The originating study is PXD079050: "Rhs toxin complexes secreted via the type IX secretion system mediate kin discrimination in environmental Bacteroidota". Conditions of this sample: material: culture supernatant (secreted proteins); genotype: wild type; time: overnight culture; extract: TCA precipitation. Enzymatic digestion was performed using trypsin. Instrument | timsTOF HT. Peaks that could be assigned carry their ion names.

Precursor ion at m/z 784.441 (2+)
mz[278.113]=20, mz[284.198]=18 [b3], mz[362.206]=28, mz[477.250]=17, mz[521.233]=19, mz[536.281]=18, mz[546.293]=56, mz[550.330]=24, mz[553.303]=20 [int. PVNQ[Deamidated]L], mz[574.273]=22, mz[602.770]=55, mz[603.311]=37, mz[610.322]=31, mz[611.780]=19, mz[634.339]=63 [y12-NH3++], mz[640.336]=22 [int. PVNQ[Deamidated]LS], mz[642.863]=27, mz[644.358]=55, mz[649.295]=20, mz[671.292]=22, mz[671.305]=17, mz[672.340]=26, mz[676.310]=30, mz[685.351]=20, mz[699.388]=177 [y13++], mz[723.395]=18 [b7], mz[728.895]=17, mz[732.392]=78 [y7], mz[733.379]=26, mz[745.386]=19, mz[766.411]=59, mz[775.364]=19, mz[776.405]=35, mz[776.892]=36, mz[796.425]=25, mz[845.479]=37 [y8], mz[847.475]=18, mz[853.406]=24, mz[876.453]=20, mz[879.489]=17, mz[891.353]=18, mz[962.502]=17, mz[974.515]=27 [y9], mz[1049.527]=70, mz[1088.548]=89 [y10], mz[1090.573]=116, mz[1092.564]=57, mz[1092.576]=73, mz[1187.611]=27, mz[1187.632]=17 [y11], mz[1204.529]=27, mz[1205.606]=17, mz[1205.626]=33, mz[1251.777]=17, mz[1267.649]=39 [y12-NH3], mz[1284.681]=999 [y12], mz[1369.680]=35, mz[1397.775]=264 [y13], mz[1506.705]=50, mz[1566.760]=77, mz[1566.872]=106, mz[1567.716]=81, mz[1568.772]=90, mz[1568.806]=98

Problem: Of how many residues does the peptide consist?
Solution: It contains 15 residues.

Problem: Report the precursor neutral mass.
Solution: 1566.867 Da, found by subtracting 1.00728 from the m/z and multiplying the difference by 2.

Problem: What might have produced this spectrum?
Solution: VALPVNQ[Deamidated]LSGVDNLK [fairly confident, 95%]